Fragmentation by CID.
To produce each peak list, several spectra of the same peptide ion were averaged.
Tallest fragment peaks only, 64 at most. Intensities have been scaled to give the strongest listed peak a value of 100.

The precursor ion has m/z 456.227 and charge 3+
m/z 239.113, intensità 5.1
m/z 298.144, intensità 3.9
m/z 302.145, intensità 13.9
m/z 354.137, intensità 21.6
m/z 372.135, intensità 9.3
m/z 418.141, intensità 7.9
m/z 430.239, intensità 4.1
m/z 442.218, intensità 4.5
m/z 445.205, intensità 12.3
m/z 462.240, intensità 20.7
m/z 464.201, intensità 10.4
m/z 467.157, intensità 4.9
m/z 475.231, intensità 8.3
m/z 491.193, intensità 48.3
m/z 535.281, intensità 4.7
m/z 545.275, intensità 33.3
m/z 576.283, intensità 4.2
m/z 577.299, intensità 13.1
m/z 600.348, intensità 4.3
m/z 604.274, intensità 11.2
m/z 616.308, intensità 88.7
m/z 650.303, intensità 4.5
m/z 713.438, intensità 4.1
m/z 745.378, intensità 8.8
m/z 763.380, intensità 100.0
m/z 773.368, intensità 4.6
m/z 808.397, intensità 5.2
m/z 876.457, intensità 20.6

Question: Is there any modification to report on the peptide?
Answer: No, none to report.

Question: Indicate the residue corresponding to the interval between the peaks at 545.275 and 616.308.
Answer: The two peaks differ by 71.033; this matches alanine (A), residue mass 71.037.

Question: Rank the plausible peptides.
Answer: THDHIFASRPW
Posterior probability: 0.99

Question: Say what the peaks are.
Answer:
239.11 b2
302.15 y2
354.14 b3
462.24 int(FASR)
491.19 b4
545.28 y4
576.28 a5
604.27 b5
616.31 y5
763.38 y6
876.46 y7

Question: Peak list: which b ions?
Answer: b2, b3, b4 and b5.

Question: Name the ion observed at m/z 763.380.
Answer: m/z 763.380 is labelled y6, which refers to the last 6 residues (FASRPW), charge 1+.

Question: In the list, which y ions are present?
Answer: y2, y4, y5, y6 and y7.